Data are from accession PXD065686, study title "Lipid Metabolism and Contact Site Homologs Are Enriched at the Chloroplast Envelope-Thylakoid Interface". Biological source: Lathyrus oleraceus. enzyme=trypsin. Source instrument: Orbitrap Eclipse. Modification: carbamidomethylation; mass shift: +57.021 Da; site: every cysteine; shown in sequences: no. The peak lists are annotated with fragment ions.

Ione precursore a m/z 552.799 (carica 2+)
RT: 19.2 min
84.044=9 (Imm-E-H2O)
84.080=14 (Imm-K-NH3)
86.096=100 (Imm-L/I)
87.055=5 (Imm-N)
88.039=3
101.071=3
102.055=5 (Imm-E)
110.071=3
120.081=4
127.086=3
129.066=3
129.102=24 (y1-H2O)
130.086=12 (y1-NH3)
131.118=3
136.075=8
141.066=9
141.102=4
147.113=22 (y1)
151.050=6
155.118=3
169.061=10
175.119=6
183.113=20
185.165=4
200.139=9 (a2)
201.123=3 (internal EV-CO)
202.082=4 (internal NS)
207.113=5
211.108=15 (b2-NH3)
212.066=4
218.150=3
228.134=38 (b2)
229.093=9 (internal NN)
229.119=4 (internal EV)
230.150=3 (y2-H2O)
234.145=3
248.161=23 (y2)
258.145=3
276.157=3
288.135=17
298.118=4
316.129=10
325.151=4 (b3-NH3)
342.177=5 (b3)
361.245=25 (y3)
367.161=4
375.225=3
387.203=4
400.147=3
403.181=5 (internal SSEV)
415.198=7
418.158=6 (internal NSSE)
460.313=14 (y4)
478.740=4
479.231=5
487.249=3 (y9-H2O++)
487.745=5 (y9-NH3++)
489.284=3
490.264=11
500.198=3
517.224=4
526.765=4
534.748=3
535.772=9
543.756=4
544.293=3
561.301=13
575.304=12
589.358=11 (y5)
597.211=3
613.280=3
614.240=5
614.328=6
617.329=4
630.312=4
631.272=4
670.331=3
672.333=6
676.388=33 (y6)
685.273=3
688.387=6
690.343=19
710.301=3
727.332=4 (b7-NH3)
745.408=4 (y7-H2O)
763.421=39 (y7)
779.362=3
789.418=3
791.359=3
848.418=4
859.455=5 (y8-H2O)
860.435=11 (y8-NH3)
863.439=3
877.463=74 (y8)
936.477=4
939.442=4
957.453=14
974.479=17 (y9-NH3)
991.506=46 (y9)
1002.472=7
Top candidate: INNSSEVLTK, probability 99%
Modifications: none; Calculated monoisotopic mass: 1103.5823 Da; Bond coverage: 9 of 9; Observed mass: 1103.583 Da